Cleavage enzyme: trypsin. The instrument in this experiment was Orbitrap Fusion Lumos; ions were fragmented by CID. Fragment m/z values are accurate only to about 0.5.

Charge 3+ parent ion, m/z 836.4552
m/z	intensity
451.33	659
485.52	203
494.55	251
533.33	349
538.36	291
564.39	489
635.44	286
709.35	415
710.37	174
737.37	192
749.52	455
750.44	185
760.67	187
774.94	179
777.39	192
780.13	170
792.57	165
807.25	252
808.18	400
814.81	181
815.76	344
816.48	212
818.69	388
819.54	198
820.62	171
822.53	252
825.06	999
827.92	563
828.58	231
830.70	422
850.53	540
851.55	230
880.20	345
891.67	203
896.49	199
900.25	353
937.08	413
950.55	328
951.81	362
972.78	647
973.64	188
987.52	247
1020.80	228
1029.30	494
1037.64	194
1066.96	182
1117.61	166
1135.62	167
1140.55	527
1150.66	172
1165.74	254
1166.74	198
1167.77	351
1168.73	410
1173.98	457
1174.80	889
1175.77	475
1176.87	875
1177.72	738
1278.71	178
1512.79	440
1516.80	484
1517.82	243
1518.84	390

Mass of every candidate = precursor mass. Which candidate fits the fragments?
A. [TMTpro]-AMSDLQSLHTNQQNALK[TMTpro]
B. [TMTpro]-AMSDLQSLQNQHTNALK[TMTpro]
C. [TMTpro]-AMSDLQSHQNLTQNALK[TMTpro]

B, that is, [TMTpro]-AMSDLQSLQNQHTNALK[TMTpro].

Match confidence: very high
Matched peaks:
451.33	y1
494.55	y6^2
564.39	y2
635.44	y3
709.35	b4
710.37	b4 13C
749.52	y4
750.44	y4 13C
822.53	b5
830.70	parent-18^3
850.53	y5
851.55	y5 13C
880.20	b13^2
900.25	y13^2
937.08	b14^2
950.55	b6
972.78	b15^2
987.52	y6
1029.30	b16^2
1037.64	b7
1066.96	y16^2
1150.66	b8
1278.71	b9